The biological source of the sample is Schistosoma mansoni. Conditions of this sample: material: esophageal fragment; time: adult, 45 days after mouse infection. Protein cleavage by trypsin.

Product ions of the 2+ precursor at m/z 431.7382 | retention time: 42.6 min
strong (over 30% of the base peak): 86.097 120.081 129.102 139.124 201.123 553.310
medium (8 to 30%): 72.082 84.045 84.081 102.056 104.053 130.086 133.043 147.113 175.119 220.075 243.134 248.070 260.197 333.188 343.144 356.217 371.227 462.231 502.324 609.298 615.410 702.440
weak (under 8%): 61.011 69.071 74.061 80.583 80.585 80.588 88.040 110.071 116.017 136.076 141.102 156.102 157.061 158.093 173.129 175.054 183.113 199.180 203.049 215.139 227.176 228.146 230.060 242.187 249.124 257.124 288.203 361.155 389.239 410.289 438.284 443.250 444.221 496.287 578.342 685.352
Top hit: C[Carbamidomethyl]SILELK, 99%
Modifications: carbamidomethylation on C1
Molecular formula: C37H67N9O12S
Backbone bonds with an ion: 6 of 6
From protein: Venom allergen-like protein 12 (Q1WIQ4)
Protein's organism: Schistosoma mansoni
Ion assignments:
ion	m/z
y1	147.113
y2	260.197
y3	389.239
y4	502.324
y5	615.410
y6	702.440
b2	248.070
b3	361.155
y1-H2O	129.102
y1-NH3	130.086
y2-H2O	242.187
y3-H2O	371.227
b2-H2O	230.060
b3-H2O	343.144
a1	133.043
a2	220.075
internal SI-CO	173.129
internal SI-H2O	183.113
internal IL-CO	199.180
internal SI	201.123
internal LE-CO	215.139
internal IL	227.176
internal LE	243.134
internal ILE	356.217
internal SILE	443.250
Imm-E-H2O	84.045
Imm-K-NH3	84.081
Imm-L/I	86.097
Imm-E	102.056
Probably co-isolated: RAPIDMFEGTR/3 at m/z 431.55, with y1 175.119, b2 228.146, y3 333.188, b4 438.284, y4 462.231, b5 553.310, y5 609.298